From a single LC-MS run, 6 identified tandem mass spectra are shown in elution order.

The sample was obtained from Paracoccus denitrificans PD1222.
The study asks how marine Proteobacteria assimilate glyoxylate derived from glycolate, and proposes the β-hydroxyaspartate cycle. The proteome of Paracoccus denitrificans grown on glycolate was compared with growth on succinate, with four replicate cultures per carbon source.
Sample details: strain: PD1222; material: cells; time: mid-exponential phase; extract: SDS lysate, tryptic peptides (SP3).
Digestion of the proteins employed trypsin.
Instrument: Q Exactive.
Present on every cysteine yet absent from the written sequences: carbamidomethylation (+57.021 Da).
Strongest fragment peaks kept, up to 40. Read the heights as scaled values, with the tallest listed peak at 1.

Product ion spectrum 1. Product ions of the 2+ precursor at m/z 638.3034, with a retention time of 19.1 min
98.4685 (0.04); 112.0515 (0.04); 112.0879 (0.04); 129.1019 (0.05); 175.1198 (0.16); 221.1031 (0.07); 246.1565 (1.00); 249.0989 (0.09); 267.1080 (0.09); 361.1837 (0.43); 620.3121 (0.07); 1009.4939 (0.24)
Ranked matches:
- EHGAELYETAR (confidence 90%)
Modified residues: none
Marked peaks:
98.4685 (0.04) [n/a]; 112.0515 (0.04) [n/a]; 112.0879 (0.04) [imm(R-17)]; 129.1019 (0.05) [n/a]; 175.1198 (0.16) [y1]; 221.1031 (0.07) [n/a]; 246.1565 (1.00) [y2]; 249.0989 (0.09) [b2-18]; 267.1080 (0.09) [b2]; 361.1837 (0.43) [n/a]; 620.3121 (0.07) [n/a]; 1009.4939 (0.24) [y9]

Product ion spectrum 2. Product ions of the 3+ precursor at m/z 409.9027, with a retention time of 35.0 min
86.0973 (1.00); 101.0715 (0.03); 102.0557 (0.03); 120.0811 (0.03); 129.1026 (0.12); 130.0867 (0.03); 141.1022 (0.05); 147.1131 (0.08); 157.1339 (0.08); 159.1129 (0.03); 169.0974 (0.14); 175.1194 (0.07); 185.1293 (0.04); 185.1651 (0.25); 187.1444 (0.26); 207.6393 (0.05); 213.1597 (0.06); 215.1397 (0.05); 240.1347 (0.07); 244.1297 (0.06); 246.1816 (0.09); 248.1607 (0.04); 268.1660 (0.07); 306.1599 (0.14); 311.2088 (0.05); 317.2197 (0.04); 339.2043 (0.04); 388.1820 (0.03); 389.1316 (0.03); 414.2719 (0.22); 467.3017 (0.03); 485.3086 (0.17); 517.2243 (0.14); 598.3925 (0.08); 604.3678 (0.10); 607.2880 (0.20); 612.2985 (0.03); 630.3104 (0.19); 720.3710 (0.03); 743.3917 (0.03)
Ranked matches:
- KDSGELIAPAVK (confidence 99%)
Modified residues: none
Marked peaks:
86.0973 (1.00) [imm(L/I)]; 101.0715 (0.03) [n/a]; 102.0557 (0.03) [imm(E)]; 120.0811 (0.03) [n/a]; 129.1026 (0.12) [y1-18]; 130.0867 (0.03) [y1-17]; 141.1022 (0.05) [int(AP-28)]; 147.1131 (0.08) [y1]; 157.1339 (0.08) [int(IA-28)]; 159.1129 (0.03) [y3(2+)]; 169.0974 (0.14) [int(AP)]; 175.1194 (0.07) [n/a]; 185.1293 (0.04) [int(IA)]; 185.1651 (0.25) [n/a]; 187.1444 (0.26) [n/a]; 207.6393 (0.05) [y4(2+)]; 213.1597 (0.06) [n/a]; 215.1397 (0.05) [n/a]; 240.1347 (0.07) [int(APA)]; 244.1297 (0.06) [b2]; 246.1816 (0.09) [y2]; 248.1607 (0.04) [n/a]; 268.1660 (0.07) [int(PAV)]; 306.1599 (0.14) [n/a]; 311.2088 (0.05) [n/a]; 317.2197 (0.04) [y3]; 339.2043 (0.04) [int(APAV)]; 388.1820 (0.03) [b4]; 389.1316 (0.03) [int(DSGE)]; 414.2719 (0.22) [y4]; 467.3017 (0.03) [n/a]; 485.3086 (0.17) [y5]; 517.2243 (0.14) [b5]; 598.3925 (0.08) [y6]; 604.3678 (0.10) [n/a]; 607.2880 (0.20) [n/a]; 612.2985 (0.03) [b6-18]; 630.3104 (0.19) [b6]; 720.3710 (0.03) [n/a]; 743.3917 (0.03) [b7]

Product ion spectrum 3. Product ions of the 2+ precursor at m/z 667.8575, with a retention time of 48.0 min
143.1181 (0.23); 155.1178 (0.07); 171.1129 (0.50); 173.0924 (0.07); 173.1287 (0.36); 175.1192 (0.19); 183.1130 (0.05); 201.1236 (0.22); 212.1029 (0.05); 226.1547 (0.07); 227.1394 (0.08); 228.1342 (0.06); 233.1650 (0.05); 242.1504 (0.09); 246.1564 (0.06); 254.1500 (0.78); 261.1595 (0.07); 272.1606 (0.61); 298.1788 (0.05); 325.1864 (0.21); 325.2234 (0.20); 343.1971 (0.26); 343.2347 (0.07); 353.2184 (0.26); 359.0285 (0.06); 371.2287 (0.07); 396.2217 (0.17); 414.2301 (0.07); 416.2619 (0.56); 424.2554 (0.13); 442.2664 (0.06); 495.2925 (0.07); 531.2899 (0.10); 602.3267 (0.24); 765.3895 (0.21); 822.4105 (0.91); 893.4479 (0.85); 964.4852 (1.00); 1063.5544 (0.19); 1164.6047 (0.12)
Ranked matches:
- VATVAAGYADGLAR (confidence 99%)
Modified residues: none
Marked peaks:
143.1181 (0.23) [a2]; 155.1178 (0.07) [n/a]; 171.1129 (0.50) [b2]; 173.0924 (0.07) [int(AT)]; 173.1287 (0.36) [int(TV-28)]; 175.1192 (0.19) [y1]; 183.1130 (0.05) [int(TV-18)]; 201.1236 (0.22) [int(TV)]; 212.1029 (0.05) [n/a]; 226.1547 (0.07) [n/a]; 227.1394 (0.08) [n/a]; 228.1342 (0.06) [n/a]; 233.1650 (0.05) [n/a]; 242.1504 (0.09) [int(VAA)]; 246.1564 (0.06) [y2]; 254.1500 (0.78) [b3-18]; 261.1595 (0.07) [n/a]; 272.1606 (0.61) [b3]; 298.1788 (0.05) [n/a]; 325.1864 (0.21) [n/a]; 325.2234 (0.20) [n/a]; 343.1971 (0.26) [int(ATVA)]; 343.2347 (0.07) [a4]; 353.2184 (0.26) [b4-18]; 359.0285 (0.06) [n/a]; 371.2287 (0.07) [b4]; 396.2217 (0.17) [n/a]; 414.2301 (0.07) [n/a]; 416.2619 (0.56) [y4]; 424.2554 (0.13) [b5-18]; 442.2664 (0.06) [b5]; 495.2925 (0.07) [b6-18]; 531.2899 (0.10) [y5]; 602.3267 (0.24) [y6]; 765.3895 (0.21) [y7]; 822.4105 (0.91) [y8]; 893.4479 (0.85) [y9]; 964.4852 (1.00) [y10]; 1063.5544 (0.19) [y11]; 1164.6047 (0.12) [y12]

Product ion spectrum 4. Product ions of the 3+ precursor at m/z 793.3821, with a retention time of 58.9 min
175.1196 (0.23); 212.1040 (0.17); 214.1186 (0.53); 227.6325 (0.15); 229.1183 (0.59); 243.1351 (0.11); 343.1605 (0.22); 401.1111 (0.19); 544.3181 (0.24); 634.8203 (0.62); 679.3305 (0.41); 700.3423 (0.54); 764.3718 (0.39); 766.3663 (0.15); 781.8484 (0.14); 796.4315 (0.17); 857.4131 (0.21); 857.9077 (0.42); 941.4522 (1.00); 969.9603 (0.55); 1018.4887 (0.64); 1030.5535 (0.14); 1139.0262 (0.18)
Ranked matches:
- IDNPGPAWQMPQGGIDRGESPR (confidence 90%)
Modified residues: none
Marked peaks:
175.1196 (0.23) [y1]; 212.1040 (0.17) [int(NP)]; 214.1186 (0.53) [n/a]; 227.6325 (0.15) [n/a]; 229.1183 (0.59) [b2]; 243.1351 (0.11) [n/a]; 343.1605 (0.22) [b3]; 401.1111 (0.19) [n/a]; 544.3181 (0.24) [n/a]; 634.8203 (0.62) [y12(2+)]; 679.3305 (0.41) [y19(3+)]; 700.3423 (0.54) [y13(2+)]; 764.3718 (0.39) [y14(2+)]; 766.3663 (0.15) [n/a]; 781.8484 (0.14) [n/a]; 796.4315 (0.17) [n/a]; 857.4131 (0.21) [y15(2+)]; 857.9077 (0.42) [y15(2+)+i]; 941.4522 (1.00) [y17(2+)]; 969.9603 (0.55) [y18(2+)]; 1018.4887 (0.64) [y19(2+)]; 1030.5535 (0.14) [n/a]; 1139.0262 (0.18) [n/a]

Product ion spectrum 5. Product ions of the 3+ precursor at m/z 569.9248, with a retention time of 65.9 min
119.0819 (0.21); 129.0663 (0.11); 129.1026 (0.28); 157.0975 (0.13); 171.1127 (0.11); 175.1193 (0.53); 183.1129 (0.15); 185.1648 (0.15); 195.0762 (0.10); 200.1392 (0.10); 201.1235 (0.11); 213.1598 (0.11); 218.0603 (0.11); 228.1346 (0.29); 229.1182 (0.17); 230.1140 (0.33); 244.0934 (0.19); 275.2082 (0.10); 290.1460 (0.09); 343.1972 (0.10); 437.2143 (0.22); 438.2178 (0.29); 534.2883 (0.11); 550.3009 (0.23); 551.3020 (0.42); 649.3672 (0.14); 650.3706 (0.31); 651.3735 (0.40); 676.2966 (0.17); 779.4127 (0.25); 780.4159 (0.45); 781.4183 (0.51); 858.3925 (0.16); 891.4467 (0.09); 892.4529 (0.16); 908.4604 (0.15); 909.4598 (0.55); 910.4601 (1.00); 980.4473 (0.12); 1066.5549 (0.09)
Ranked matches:
- GGEIGCYLSHLDCAR (confidence 90%)
Modified residues: only the fixed ones
Marked peaks:
119.0819 (0.21) [n/a]; 129.0663 (0.11) [n/a]; 129.1026 (0.28) [n/a]; 157.0975 (0.13) [n/a]; 171.1127 (0.11) [n/a]; 175.1193 (0.53) [y1]; 183.1129 (0.15) [n/a]; 185.1648 (0.15) [n/a]; 195.0762 (0.10) [n/a]; 200.1392 (0.10) [n/a]; 201.1235 (0.11) [n/a]; 213.1598 (0.11) [n/a]; 218.0603 (0.11) [n/a]; 228.1346 (0.29) [n/a]; 229.1182 (0.17) [n/a]; 230.1140 (0.33) [n/a]; 244.0934 (0.19) [b3]; 275.2082 (0.10) [n/a]; 290.1460 (0.09) [n/a]; 343.1972 (0.10) [n/a]; 437.2143 (0.22) [n/a]; 438.2178 (0.29) [n/a]; 534.2883 (0.11) [n/a]; 550.3009 (0.23) [n/a]; 551.3020 (0.42) [n/a]; 649.3672 (0.14) [n/a]; 650.3706 (0.31) [n/a]; 651.3735 (0.40) [n/a]; 676.2966 (0.17) [y11(2+)]; 779.4127 (0.25) [n/a]; 780.4159 (0.45) [n/a]; 781.4183 (0.51) [n/a]; 858.3925 (0.16) [y7]; 891.4467 (0.09) [n/a]; 892.4529 (0.16) [n/a]; 908.4604 (0.15) [n/a]; 909.4598 (0.55) [n/a]; 910.4601 (1.00) [n/a]; 980.4473 (0.12) [n/a]; 1066.5549 (0.09) [n/a]

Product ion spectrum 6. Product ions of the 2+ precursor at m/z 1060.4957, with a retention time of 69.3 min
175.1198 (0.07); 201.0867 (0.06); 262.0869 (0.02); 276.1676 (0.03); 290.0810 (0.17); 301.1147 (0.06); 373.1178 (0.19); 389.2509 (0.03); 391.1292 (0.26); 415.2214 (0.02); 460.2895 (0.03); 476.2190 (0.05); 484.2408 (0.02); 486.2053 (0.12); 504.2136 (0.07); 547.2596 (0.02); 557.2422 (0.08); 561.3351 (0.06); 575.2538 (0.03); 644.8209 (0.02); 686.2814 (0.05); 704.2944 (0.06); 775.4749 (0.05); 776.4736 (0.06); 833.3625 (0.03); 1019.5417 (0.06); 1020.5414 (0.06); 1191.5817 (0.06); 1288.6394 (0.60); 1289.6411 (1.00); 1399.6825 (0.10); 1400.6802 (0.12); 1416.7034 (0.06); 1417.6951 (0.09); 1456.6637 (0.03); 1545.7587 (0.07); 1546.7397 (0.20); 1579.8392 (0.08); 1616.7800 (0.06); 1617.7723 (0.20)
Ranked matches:
- CETLAEQPGDEDTLTALTR (confidence 99%)
Modified residues: only the fixed ones
Marked peaks:
175.1198 (0.07) [y1]; 201.0867 (0.06) [int(AE)]; 262.0869 (0.02) [a2]; 276.1676 (0.03) [y2]; 290.0810 (0.17) [b2]; 301.1147 (0.06) [n/a]; 373.1178 (0.19) [b3-18]; 389.2509 (0.03) [y3]; 391.1292 (0.26) [b3]; 415.2214 (0.02) [int(ETLA)]; 460.2895 (0.03) [y4]; 476.2190 (0.05) [a4]; 484.2408 (0.02) [n/a]; 486.2053 (0.12) [b4-18]; 504.2136 (0.07) [b4]; 547.2596 (0.02) [a5]; 557.2422 (0.08) [b5-18]; 561.3351 (0.06) [y5]; 575.2538 (0.03) [b5]; 644.8209 (0.02) [y12(2+)]; 686.2814 (0.05) [b6-18]; 704.2944 (0.06) [b6]; 775.4749 (0.05) [y7]; 776.4736 (0.06) [n/a]; 833.3625 (0.03) [n/a]; 1019.5417 (0.06) [y9]; 1020.5414 (0.06) [y9+i]; 1191.5817 (0.06) [y11]; 1288.6394 (0.60) [y12]; 1289.6411 (1.00) [n/a]; 1399.6825 (0.10) [y13-17]; 1400.6802 (0.12) [y13-17+i]; 1416.7034 (0.06) [y13]; 1417.6951 (0.09) [y13+i]; 1456.6637 (0.03) [n/a]; 1545.7587 (0.07) [y14]; 1546.7397 (0.20) [n/a]; 1579.8392 (0.08) [n/a]; 1616.7800 (0.06) [y15]; 1617.7723 (0.20) [n/a]